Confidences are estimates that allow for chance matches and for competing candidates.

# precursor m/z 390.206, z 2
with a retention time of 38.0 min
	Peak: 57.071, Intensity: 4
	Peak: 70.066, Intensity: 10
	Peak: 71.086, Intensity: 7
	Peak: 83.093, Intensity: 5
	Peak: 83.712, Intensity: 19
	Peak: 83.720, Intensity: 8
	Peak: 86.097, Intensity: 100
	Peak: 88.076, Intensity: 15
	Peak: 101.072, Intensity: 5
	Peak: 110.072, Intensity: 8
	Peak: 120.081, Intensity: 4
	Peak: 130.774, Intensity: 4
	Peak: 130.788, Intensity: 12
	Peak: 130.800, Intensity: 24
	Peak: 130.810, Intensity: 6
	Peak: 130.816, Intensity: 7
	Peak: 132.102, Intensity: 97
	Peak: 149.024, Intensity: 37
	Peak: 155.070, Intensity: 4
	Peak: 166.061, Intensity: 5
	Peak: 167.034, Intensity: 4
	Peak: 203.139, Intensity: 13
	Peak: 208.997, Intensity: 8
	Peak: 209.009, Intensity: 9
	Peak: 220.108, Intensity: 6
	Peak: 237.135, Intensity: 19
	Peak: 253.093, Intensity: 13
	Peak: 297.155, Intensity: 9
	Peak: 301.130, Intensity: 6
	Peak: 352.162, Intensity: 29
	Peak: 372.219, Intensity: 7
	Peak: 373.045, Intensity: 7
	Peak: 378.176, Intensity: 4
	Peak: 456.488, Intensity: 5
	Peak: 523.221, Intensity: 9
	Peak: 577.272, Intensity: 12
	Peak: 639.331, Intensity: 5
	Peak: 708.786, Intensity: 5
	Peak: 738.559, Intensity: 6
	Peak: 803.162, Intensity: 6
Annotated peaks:
70.07: imm. P
86.10: imm. L/I
110.07: imm. H
132.10: y1
203.14: y2
237.14: b2
253.09: HD internal
297.16: PAGA internal
352.16: b3
577.27: b6
Best candidate: VHDPAGAL
Conf.: 95%
Molecular formula: C34H54N10O11
Matched intensity: 55%
Backbone bonds with an ion: 4 of 7
Protein: Tapasin (TAPBP, O15533)
Location: 68-75
Precursor neutral mass: 778.397 Da
Stretches of unproven order: V1-H2, P4-G6

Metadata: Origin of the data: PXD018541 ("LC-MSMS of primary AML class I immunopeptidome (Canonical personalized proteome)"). The sample comes from Homo sapiens. Sample details: material: leukemic blasts; clinical group: acute myeloid leukemia; extract: MHC class I peptides. Enzyme: none (no digestion step). Instrument of acquisition: Q Exactive HF.